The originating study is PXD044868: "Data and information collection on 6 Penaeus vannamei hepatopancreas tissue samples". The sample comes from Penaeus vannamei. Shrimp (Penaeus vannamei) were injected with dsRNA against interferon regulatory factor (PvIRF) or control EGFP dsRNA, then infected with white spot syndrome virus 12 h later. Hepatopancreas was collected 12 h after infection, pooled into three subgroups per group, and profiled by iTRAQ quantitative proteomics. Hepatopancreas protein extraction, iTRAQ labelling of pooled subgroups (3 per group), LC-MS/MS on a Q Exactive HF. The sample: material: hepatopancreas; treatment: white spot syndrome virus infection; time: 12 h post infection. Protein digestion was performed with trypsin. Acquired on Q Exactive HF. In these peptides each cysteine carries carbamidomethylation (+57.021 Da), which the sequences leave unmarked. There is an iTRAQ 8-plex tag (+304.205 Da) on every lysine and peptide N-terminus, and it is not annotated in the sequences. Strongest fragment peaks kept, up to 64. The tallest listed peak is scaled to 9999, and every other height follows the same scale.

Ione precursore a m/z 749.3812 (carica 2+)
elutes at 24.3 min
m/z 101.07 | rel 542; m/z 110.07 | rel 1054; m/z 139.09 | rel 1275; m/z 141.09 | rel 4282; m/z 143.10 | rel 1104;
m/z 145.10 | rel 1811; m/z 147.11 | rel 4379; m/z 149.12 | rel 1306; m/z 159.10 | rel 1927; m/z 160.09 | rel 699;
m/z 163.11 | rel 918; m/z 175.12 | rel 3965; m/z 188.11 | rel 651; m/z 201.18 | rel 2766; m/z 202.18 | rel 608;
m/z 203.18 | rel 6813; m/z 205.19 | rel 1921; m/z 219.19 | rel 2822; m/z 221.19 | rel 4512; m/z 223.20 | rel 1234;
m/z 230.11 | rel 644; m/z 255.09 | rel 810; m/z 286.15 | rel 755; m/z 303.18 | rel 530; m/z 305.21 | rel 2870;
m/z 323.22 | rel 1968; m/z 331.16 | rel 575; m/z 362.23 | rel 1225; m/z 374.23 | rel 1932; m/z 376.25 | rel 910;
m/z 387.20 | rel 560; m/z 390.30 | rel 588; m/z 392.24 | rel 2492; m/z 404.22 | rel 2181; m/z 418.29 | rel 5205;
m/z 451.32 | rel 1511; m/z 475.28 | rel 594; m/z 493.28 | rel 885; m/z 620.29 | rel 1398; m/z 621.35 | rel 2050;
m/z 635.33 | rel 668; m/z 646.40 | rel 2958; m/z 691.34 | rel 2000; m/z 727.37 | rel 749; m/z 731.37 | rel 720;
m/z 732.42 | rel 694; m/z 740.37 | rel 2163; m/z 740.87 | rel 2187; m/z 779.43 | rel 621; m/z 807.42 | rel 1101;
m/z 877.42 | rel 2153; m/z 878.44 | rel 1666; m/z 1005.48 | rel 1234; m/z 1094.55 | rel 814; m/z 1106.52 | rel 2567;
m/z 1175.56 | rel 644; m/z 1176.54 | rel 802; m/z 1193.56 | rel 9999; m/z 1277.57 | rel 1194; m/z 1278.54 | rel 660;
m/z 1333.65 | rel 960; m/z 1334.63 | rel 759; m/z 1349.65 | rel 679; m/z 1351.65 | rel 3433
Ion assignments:
175.12  y1
303.18  y2
404.22  y3
620.29  y5
691.34  y6
877.42  y7
1005.48  y8
1106.52  y9
392.24  b1
493.28  b2
621.35  b3
807.42  b4
1094.55  b7
286.15  y2-17
387.20  y3-17
475.28  b2-18
779.43  a4
740.37  parent-18^2
740.87  parent-17^2
101.07  imm Q
Match: STQWASETQR [0.99]
Modifications: only the fixed ones; Elemental formula: C56[13C]7H100N19[15N]O22; Precursor error: -3.2 ppm; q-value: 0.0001; Source protein: Putative xanthine dehydrogenase-like (C7M84_017828, A0A3R7LTW6); Protein's organism: Penaeus vannamei; Order not fixed by the main ion series: S6-E7